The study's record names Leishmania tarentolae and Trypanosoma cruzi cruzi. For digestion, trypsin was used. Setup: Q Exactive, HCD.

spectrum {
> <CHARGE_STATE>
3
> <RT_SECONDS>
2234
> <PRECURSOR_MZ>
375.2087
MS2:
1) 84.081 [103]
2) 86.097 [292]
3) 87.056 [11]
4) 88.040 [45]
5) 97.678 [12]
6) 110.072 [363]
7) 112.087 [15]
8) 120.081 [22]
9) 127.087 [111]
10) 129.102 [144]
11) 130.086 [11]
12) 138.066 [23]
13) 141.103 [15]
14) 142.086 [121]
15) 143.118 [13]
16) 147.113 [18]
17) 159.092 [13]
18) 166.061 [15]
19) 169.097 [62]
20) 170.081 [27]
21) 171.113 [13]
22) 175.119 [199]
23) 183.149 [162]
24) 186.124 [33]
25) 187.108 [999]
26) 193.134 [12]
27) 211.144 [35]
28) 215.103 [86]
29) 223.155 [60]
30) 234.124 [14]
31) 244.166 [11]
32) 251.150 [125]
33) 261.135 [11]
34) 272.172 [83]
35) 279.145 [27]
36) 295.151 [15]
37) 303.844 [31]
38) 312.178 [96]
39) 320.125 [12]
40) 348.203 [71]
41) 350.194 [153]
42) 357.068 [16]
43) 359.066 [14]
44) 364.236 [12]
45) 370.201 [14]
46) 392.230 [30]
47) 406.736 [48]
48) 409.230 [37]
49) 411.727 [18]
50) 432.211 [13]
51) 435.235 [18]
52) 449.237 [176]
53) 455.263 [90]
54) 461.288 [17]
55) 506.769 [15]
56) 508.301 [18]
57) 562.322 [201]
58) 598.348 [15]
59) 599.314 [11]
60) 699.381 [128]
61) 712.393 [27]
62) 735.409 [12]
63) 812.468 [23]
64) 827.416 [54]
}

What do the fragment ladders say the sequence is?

Since the precursor at m/z 375.2087 has charge 3+, its neutral mass is 1122.604 Da.

Reading from the C-terminal end, the y series starts at water plus a proton (19.018):
y1 175.119: +156.101 = R
y2 312.178: +137.059 = H
y3 449.237: +137.059 = H
y4 562.322: +113.085 = L/I
y5 699.381: +137.059 = H
y6 812.468: +113.087 = L/I
Delta (MH+ - last y): 311.14 = a stretch of undetermined residues

These singly charged ions give only part of the sequence: [gap 311.14]LHLHHR. Mass does not tell L from I, so L stands for either.

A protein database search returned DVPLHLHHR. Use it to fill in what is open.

The gap of 311.14 is DVP, calculated 311.148.
Calculated mass 1122.605 Da; observed 1122.604 Da.

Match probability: 0.99
Marked peaks: {"175.119": "y1+", "312.178": "y2+", "449.237": "y3+", "562.322": "y4+", "699.381": "y5+", "350.194": "y5++", "812.468": "y6+", "406.736": "y6++", "455.263": "y7++", "303.844": "y7+++", "215.103": "b2+", "295.151": "y2-NH3+", "432.211": "y3-NH3+", "88.040": "a1+", "187.108": "a2+", "183.149": "PL-CO internal", "211.144": "PL internal", "223.155": "LH-CO internal", "251.150": "LH internal", "348.203": "PLH internal", "364.236": "LHL internal", "461.288": "PLHL internal", "598.348": "PLHLH internal", "735.409": "PLHLHH internal", "86.097": "imm. L/I", "110.072": "imm. H", "112.087": "imm. R-NH3"}
Likely co-fragmented peptide: IGKDGFVHPR, charge 3, m/z 375.88; its peaks: b2+ 171.113, y2+ 272.172, y3+ 409.230, y4+ 508.301, y6+ 712.393, y7+ 827.416